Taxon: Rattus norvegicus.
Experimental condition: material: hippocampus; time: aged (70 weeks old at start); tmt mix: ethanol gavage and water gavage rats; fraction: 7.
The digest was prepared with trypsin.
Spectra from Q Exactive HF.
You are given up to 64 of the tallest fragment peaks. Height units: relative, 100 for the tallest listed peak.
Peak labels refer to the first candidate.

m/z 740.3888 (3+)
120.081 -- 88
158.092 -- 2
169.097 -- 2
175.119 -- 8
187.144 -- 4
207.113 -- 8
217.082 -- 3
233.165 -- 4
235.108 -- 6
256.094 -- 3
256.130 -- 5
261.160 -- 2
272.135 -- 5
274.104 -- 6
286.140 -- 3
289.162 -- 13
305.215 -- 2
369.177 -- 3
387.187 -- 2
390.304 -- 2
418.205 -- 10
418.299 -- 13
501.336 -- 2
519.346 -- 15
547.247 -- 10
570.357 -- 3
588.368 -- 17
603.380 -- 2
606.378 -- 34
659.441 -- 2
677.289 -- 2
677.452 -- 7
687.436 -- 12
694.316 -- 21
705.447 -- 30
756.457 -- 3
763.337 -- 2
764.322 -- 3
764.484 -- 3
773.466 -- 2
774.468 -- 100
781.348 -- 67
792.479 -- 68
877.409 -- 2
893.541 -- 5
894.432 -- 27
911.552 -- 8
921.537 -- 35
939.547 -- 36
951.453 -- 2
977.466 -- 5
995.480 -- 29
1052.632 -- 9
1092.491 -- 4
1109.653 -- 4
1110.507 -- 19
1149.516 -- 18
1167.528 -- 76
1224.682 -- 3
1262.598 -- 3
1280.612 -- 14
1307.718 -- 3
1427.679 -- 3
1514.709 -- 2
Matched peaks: 774.468 -> b5-H2O, 120.081 -> immonium F, 1167.528 -> y10, 792.479 -> b5, 781.348 -> y6, 939.547 -> b6, 921.537 -> b6-H2O, 606.378 -> b3, 705.447 -> b4, 995.480 -> y8, 894.432 -> y7, 694.316 -> y5, 1110.507 -> y9, 1149.516 -> y10-H2O, 588.368 -> b3-H2O, 519.346 -> b2, 1280.612 -> y11, 289.162 -> y2, 418.299 -> b1, 687.436 -> b4-H2O, 547.247 -> y4, 418.205 -> y3, 1052.632 -> b7, 207.113 -> int(SF-CO), 911.552 -> a6, 175.119 -> y1, 677.452 -> a4, 274.104 -> int(GDT), 235.108 -> int(SF), 272.135 -> y2-NH3, 977.466 -> y8-H2O, 1109.653 -> b8, 233.165 -> int(FL-CO), 1092.491 -> y9-H2O, 286.140 -> int(LGD), 1224.682 -> b9, 1262.598 -> y11-H2O, 217.082 -> int(DT), 256.094 -> int(GDT-H2O), 764.322 -> y6-NH3, 764.484 -> a5, 1307.718 -> b10-H2O, 1427.679 -> y12, 501.336 -> b2-H2O, 261.160 -> int(FL), 390.304 -> a1, 763.337 -> y6-H2O, 158.092 -> y1-NH3, 387.187 -> int(LGDT), 305.215 -> cleaved tag, 1514.709 -> y13, 677.289 -> y5-NH3, 877.409 -> y7-NH3
First choice: [TMTpro]-LTSVSFLGDTLSFEENR (99%)
PTMs: a TMTpro tag on the N-terminus; Monoisotopic mass: 2218.1442 Da; Matched intensity: 96%; Bonds covered: 16 of 16; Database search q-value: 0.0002; Neutral mass: 2218.145 Da; Order not shown by the fragments: none